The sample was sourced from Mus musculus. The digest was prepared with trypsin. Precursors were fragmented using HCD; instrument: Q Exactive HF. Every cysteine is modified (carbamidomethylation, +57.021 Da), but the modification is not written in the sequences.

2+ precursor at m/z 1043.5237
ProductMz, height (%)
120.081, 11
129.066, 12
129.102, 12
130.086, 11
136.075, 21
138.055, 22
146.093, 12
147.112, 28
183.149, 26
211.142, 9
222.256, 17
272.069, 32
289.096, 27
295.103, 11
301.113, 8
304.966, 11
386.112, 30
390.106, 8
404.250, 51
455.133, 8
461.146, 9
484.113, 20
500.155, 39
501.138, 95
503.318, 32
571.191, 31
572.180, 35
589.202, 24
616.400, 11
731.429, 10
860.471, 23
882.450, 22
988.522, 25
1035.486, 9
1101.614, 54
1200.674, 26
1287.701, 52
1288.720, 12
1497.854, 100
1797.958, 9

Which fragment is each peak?
147.112 -> y1; 404.250 -> y4; 503.318 -> y5; 616.400 -> y6; 731.429 -> y7; 860.471 -> y8; 988.522 -> y9; 1101.614 -> y10; 1200.674 -> y11; 1497.854 -> y14; 1797.958 -> y17; 289.096 -> b2; 589.202 -> b5; 129.102 -> y1-18; 130.086 -> y1-17; 272.069 -> b2-17; 386.112 -> b3-17; 500.155 -> b4-18; 501.138 -> b4-17; 571.191 -> b5-18; 572.180 -> b5-17; 183.149 -> internal PI-28; 211.142 -> internal PI; 301.113 -> internal NDA; 390.106 -> internal CND; 461.146 -> internal CNDA

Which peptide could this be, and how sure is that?
QCNDAPISVLQEDIVGSLK
ID confidence: high, 99%